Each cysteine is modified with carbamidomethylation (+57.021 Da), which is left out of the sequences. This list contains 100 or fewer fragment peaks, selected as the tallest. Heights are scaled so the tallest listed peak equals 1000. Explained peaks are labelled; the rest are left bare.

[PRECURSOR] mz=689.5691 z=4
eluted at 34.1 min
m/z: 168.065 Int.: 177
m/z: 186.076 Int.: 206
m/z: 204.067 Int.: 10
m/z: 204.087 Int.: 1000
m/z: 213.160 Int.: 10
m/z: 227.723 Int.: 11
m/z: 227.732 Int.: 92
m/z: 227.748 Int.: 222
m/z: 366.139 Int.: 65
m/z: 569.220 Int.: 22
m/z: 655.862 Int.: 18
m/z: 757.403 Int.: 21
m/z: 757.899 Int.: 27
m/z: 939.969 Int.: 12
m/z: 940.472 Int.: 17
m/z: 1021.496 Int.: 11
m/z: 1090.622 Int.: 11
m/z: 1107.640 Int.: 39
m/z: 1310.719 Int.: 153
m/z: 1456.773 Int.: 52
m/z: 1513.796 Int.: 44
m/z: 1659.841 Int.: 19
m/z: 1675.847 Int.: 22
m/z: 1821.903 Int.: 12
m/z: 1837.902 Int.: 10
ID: not identified
Neutral mass: 2754.247 Da

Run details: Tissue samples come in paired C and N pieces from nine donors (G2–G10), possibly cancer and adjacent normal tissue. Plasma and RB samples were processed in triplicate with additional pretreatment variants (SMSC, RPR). Enzyme used for proteolysis: trypsin. The fragmentation method was HCD.